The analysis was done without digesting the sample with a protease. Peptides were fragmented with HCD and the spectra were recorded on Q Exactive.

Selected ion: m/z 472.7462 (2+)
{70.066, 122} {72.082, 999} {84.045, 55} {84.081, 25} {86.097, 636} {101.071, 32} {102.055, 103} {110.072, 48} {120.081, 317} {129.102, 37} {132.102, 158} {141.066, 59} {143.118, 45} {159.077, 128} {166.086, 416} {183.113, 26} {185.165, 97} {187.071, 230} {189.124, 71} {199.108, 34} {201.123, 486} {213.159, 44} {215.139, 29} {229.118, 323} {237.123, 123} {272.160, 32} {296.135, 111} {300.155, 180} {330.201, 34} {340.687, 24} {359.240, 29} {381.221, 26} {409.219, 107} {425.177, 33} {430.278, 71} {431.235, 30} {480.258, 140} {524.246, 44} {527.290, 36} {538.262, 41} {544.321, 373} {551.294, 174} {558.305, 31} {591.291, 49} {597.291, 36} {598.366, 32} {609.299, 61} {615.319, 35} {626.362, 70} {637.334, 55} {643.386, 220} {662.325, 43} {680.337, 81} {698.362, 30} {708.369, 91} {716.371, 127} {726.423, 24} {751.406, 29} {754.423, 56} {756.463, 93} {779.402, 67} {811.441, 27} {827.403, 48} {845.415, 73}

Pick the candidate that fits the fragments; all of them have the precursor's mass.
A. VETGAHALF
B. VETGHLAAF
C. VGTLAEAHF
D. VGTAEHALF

B
Matched b and y ion counts: 7 for A, 11 for B, 3 for C and 3 for D.

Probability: 0.99
Interpreted peaks:
72.082 imm V
84.045 imm E-H2O
86.097 imm L/I
102.055 imm E
110.072 imm H
120.081 imm F
141.066 internal TG-H2O
159.077 internal TG
166.086 y_1
201.123 a_2
229.118 b_2
237.123 y_2
296.135 internal TGH
409.219 internal TGHL
425.177 internal ETGH
524.246 b_5
558.305 y_5
615.319 y_6
637.334 b_6
698.362 y_7-H2O
708.369 b_7
716.371 y_7
751.406 a_8
779.402 b_8
827.403 y_8-H2O
845.415 y_8